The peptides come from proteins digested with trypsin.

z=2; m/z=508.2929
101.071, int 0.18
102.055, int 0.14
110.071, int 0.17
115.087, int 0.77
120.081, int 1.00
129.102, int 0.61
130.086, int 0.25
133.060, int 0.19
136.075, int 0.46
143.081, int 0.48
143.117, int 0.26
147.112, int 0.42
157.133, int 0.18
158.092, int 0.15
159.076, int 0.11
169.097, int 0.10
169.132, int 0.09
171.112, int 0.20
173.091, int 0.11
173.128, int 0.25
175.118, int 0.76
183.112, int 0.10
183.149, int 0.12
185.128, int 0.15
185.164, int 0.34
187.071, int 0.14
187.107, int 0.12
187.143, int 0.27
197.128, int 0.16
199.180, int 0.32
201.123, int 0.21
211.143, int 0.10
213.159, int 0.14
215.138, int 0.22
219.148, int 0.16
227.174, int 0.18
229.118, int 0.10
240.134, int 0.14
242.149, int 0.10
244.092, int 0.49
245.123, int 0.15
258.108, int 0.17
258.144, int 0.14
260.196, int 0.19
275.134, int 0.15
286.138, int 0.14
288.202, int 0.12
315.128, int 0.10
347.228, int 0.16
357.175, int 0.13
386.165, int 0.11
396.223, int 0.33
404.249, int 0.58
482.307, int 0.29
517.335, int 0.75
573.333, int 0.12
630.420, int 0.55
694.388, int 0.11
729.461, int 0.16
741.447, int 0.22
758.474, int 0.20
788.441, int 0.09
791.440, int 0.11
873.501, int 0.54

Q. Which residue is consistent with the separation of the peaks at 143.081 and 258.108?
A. The interval measures 115.027 and matches aspartate (D), residue mass 115.027.

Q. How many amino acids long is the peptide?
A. 10 residues long.

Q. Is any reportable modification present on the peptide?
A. No modification to report.

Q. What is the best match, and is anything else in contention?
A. {"AADQILGSLK": "99%"}

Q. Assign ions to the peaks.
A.
147.112: y1
260.196: y2
347.228: y3
404.249: y4
517.335: y5
630.420: y6
758.474: y7
873.501: y8
143.081: b2
258.108: b3
386.165: b4
129.102: y1-18
130.086: y1-17
741.447: y7-17
115.087: a2
240.134: int(LGS-18)
258.144: int(LGS)
315.128: int(ADQ)
357.175: int(DQI)
101.071: immonium Q

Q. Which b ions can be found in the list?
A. b2, b3 and b4.

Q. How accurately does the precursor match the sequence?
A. The error is +0.3 ppm relative to the theoretical m/z of 508.2928.

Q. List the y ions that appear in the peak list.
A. y1, y2, y3, y4, y5, y6, y7 and y8.